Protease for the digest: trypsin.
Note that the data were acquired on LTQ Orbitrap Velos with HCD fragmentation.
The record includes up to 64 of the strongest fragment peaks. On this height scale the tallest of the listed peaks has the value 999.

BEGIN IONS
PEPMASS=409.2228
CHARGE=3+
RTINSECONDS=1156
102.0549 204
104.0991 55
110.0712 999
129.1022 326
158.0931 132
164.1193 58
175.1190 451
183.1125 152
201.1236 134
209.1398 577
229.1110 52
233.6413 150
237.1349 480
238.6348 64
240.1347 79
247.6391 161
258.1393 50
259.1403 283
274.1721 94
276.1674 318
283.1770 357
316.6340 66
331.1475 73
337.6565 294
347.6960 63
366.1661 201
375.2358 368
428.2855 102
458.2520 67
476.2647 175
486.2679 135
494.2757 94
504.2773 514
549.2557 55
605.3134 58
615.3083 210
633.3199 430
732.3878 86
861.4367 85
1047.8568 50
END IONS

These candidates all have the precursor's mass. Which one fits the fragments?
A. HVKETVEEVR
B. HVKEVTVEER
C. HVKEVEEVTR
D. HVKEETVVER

The answer is HVKEVEEVTR, option C.

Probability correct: 0.99
Matched peaks:
110.0712	imm H
209.1398	a2
504.2773	y4
237.1349	b2
175.1190	y1
633.3199	y5
375.2358	y3
276.1674	y2
259.1403	y2-NH3
615.3083	y5-H2O
102.0549	imm E
476.2647	b4-H2O
247.6391	b4(2+)
183.1125	int VT-H2O
486.2679	y4-H2O
201.1236	int VT
158.0931	y1-NH3
494.2757	b4
732.3878	y6
861.4367	y7
238.6348	b4-H2O(2+)